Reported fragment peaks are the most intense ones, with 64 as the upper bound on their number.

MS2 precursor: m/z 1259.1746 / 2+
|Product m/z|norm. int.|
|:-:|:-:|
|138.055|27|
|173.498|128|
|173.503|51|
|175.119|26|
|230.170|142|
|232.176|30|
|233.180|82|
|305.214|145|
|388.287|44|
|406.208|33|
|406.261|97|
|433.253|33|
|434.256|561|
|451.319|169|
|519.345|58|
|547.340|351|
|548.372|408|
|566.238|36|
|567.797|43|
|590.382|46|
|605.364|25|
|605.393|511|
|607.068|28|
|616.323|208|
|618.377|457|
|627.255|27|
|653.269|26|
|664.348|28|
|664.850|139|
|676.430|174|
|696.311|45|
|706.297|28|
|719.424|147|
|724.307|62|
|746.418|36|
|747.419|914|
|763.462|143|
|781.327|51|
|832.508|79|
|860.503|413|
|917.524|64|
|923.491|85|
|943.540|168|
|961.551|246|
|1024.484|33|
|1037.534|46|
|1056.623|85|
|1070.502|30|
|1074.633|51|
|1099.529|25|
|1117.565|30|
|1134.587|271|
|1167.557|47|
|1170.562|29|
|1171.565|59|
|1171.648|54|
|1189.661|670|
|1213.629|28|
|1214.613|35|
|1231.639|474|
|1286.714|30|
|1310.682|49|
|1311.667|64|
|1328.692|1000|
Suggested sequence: [+304.2071]-ELAEITLDPPPNC[+57.0215]SAGPK[+304.2071]
Chance of being right: 99%
Other candidates: nothing close
Modified residues: a TMTpro tag on the N-terminus, carbamidomethylation on C13 and a TMTpro tag on K18
Formula: C98[13C]14H183N23[15N]4O35S
Calculated mass: 2516.3442 Da
Share of listed intensity explained: 88%
Bond coverage: 17 of 17
Observed mass: 2516.335 Da
Residues the ladder does not order: none
Peak assignments:
1328.692 → y10
747.419 → b4
1189.661 → b8
434.256 → b1
605.393 → y3
1231.639 → y9
618.377 → b3
860.503 → b5
548.372 → y2
547.340 → b2
1134.587 → y8
961.551 → b6
616.323 → y9^2
676.430 → y4
451.319 → y1
943.540 → b6-H2O
719.424 → a4
305.214 → cleaved tag
763.462 → y5
664.850 → y10^2
406.261 → a1
1056.623 → b7-H2O
923.491 → y6
832.508 → a5
1311.667 → y10-NH3
519.345 → a2
1171.648 → b8-H2O
1074.633 → b7
1310.682 → y10-H2O
590.382 → a3
1037.534 → y7
566.238 → int(PPPNC[+57.0215])
1214.613 → y9-NH3
406.208 → int(PPPN)
1286.714 → b9
1117.565 → y8-NH3
1213.629 → y9-H2O
627.255 → int(PPNC[+57.0215]SA)
653.269 → int(PPPNC[+57.0215]S)

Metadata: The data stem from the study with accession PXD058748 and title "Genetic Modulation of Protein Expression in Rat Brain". Sample species: Rattus norvegicus. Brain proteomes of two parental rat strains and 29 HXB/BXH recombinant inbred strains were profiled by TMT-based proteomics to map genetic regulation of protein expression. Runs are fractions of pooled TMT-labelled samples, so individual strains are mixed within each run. The protein sample was treated with trypsin for digestion. The measurements used Orbitrap Fusion as the mass spectrometer and HCD for fragmentation.